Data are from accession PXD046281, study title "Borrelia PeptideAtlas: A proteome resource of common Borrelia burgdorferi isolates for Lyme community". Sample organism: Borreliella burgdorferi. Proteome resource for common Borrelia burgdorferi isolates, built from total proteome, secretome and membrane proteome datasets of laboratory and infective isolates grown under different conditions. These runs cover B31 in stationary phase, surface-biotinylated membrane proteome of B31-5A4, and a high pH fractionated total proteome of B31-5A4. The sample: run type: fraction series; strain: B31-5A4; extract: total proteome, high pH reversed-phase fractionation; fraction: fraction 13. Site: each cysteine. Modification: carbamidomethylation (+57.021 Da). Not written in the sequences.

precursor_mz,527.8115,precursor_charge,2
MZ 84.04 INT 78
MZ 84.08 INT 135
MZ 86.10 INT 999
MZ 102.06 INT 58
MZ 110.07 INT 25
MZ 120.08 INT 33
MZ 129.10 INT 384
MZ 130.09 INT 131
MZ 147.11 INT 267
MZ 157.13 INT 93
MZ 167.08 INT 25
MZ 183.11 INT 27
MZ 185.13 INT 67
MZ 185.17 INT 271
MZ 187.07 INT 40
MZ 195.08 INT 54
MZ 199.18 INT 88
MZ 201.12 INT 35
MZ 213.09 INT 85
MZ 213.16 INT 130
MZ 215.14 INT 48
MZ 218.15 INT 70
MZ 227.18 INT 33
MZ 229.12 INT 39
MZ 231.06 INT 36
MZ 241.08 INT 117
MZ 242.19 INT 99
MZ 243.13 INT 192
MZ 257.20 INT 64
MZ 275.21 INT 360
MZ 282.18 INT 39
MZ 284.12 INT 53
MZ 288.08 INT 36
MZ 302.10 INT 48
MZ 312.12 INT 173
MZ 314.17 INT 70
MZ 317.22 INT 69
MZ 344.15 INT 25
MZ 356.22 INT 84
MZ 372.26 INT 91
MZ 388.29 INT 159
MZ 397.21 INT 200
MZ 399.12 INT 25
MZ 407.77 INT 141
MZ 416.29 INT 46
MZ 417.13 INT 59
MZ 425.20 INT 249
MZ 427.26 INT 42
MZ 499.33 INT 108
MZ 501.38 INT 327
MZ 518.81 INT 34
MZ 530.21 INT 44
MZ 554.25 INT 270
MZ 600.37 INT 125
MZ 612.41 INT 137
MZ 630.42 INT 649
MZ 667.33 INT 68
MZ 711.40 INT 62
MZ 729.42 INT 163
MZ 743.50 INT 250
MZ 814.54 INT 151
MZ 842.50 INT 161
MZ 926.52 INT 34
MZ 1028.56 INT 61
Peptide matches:
#1 (+42.01)-PN(+0.98)GIIEKLK [95%]
Formula: C48H83N11O15
Theoretical neutral mass: 1053.6070 Da
Intensity explained: 57%
Bonds covered: 4 of 8
Order not fixed by the main ion series: P1-G3, I5-E6, K7-L8
Labelled peaks: 84.04 is immonium E-H2O, 84.08 is immonium K-NH3, 86.10 is immonium L/I, 102.06 is immonium E, 129.10 is y1-H2O, 130.09 is y1-NH3, 147.11 is y1, 199.18 is internal II-CO, 215.14 is internal IE-CO, 227.18 is internal II, 242.19 is y2-H2O, 243.13 is internal IE, 284.12 is a3, 312.12 is b3, 356.22 is internal IIE, 372.26 is y6 2+, 388.29 is y3, 397.21 is a4, 425.20 is b4, 499.33 is y4-H2O, 518.81 is prec-H2O 2+, 612.41 is y5-H2O, 630.42 is y5, 667.33 is b6, 743.50 is y6